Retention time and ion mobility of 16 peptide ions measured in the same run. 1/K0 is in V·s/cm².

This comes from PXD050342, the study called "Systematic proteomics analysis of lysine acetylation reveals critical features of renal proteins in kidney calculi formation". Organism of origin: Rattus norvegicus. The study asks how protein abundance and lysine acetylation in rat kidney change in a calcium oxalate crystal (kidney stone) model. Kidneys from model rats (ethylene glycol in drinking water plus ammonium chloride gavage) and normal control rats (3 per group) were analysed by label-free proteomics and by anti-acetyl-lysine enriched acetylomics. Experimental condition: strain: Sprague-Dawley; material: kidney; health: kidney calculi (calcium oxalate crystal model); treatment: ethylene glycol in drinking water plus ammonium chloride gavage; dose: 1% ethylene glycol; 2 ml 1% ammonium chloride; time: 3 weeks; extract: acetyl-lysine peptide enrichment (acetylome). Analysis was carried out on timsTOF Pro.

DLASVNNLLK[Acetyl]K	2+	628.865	39.9	0.963
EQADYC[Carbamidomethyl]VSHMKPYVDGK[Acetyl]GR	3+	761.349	21.5	0.954
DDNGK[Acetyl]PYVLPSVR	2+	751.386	36.7	1.012
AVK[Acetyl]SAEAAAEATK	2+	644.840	12.3	1.009
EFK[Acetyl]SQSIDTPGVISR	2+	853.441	31.4	1.091
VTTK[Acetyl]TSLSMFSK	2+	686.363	34.0	0.988
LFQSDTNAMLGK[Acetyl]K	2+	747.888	31.7	1.036
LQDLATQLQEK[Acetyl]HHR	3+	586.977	20.9	0.868
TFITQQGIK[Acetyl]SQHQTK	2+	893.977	18.5	1.197
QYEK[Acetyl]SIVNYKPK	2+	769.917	20.7	1.085
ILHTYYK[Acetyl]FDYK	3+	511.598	30.8	0.800
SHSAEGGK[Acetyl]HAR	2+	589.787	4.4	0.941
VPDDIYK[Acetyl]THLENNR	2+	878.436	23.1	1.114
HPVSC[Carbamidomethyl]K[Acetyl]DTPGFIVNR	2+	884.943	25.1	1.128
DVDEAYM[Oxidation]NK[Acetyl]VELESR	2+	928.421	31.6	1.120
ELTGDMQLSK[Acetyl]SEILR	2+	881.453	44.0	1.116